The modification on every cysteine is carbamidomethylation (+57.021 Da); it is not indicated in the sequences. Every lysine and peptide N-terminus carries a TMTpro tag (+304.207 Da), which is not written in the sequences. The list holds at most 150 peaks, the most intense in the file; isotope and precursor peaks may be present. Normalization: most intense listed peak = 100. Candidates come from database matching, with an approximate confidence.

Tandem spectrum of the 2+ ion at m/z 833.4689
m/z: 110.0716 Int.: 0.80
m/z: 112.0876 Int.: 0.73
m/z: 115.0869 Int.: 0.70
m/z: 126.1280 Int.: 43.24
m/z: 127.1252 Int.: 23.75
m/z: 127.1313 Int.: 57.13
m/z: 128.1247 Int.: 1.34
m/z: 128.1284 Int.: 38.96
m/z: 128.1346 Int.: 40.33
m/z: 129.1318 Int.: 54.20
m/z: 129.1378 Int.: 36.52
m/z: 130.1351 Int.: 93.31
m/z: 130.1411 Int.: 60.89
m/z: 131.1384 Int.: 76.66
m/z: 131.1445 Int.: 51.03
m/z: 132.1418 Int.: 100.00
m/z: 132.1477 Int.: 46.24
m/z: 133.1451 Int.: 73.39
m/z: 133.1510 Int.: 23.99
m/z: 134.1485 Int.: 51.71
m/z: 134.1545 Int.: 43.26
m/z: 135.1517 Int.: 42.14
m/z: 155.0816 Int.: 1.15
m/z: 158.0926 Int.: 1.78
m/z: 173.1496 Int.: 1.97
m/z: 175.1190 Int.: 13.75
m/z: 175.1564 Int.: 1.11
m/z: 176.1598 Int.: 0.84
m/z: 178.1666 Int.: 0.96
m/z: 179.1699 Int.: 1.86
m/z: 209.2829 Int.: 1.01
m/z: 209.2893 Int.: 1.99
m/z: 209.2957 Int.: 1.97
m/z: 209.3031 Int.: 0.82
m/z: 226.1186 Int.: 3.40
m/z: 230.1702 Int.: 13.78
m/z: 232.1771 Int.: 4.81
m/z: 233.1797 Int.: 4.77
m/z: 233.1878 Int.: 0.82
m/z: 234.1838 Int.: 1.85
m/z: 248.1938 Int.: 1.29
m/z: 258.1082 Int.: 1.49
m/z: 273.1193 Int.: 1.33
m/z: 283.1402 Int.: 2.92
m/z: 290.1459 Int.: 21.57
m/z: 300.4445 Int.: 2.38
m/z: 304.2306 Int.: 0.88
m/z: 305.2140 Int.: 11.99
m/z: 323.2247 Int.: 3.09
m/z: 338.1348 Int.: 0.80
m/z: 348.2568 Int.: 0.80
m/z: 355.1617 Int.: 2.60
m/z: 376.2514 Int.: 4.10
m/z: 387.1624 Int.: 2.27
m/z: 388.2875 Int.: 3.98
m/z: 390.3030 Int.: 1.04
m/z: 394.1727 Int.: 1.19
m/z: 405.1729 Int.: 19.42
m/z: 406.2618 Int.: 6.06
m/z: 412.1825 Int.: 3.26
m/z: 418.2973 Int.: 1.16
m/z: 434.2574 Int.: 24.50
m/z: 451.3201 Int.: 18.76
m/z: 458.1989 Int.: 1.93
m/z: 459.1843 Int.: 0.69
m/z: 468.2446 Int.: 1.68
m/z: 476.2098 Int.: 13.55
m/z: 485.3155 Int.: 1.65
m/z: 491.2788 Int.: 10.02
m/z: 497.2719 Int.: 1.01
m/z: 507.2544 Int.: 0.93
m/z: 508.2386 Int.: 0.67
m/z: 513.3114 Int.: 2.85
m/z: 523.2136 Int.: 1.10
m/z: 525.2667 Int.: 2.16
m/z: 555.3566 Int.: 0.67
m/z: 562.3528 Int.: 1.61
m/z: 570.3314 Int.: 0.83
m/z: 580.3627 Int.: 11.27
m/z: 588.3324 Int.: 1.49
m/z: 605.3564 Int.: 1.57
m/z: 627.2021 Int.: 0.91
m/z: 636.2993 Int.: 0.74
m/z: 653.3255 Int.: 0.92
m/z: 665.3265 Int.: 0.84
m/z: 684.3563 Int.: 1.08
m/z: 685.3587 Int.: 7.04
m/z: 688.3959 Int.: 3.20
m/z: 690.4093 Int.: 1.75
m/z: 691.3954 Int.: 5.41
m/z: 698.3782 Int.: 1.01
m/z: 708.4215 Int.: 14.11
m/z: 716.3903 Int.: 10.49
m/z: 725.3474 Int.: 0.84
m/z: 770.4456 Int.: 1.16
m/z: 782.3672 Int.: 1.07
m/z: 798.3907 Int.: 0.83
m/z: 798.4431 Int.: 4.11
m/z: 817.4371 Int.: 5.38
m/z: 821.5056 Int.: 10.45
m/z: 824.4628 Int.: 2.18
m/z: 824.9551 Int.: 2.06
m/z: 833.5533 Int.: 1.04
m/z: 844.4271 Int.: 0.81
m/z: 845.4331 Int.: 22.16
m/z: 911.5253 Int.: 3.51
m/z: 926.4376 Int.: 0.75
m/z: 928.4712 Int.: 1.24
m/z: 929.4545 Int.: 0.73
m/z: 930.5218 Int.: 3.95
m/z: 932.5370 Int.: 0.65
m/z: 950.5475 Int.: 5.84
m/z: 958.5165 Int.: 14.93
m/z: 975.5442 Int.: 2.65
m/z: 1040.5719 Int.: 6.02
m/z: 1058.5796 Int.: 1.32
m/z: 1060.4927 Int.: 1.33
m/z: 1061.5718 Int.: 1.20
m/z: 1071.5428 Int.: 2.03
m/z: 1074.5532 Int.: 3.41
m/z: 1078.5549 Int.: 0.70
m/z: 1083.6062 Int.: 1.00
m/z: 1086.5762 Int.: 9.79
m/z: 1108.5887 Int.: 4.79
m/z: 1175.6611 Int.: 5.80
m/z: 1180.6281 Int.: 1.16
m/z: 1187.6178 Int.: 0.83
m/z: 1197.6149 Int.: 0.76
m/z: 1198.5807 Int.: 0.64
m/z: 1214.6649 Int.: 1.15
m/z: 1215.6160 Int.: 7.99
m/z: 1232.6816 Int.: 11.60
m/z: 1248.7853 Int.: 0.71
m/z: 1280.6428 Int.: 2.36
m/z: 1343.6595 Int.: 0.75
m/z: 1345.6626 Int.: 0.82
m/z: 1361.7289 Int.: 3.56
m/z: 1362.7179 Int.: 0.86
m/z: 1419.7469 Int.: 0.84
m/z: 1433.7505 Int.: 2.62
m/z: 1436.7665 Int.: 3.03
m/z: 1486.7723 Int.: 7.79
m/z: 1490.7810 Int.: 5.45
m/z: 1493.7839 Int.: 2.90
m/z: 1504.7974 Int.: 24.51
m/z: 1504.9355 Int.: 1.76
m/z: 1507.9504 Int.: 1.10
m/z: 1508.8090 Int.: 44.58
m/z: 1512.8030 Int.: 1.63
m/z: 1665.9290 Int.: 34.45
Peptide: EGPQELQEK (near certain, 99%)
Modifications: only the fixed ones | Intensity explained: 80% | Bonds covered: 8 of 8 | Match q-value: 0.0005 | Protein: EMILIN-2 (EMILIN2, Q9BXX0) | Protein positions: 174-182 | Neutral mass: 1664.923 Da | Stretches of unproven order: none
What each peak is:
tag reporter 126.1280
tag reporter 127.1252
tag reporter 127.1313
tag reporter 128.1247
tag reporter 128.1284
tag reporter 128.1346
tag reporter 129.1318
tag reporter 129.1378
tag reporter 130.1351
tag reporter 130.1411
tag reporter 131.1384
tag reporter 131.1445
tag reporter 132.1418
tag reporter 132.1477
tag reporter 133.1451
tag reporter 133.1510
tag reporter 134.1485
tag reporter 134.1545
tag reporter 135.1517
internal GPQ 283.1402
tag ion 305.2140
internal PQE 355.1617
a1 406.2618
internal GPQE 412.1825
b1 434.2574
y1 451.3201
internal PQEL 468.2446
b2 491.2788
y2-H2O 562.3528
y2 580.3627
b3 588.3324
a4 688.3959
y3-H2O 690.4093
y3-NH3 691.3954
b4-H2O 698.3782
y3 708.4215
b4 716.3903
internal PQELQE 725.3474
a5 817.4371
y4 821.5056
parent-H2O(2+) 824.4628
b5 845.4331
a6 930.5218
y5-H2O 932.5370
y5 950.5475
b6 958.5165
a7 1058.5796
y6-NH3 1061.5718
b7 1086.5762
y7 1175.6611
a8 1187.6178
b8-H2O 1197.6149
y8-H2O 1214.6649
b8 1215.6160
y8 1232.6816
parent 1665.9290

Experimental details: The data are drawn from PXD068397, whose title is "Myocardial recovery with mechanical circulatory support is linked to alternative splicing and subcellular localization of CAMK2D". organism=Homo sapiens. Digestion of the proteins employed trypsin. Instrument for these spectra: Q Exactive HF-X. Note that fragments of known charge are reported as if singly charged.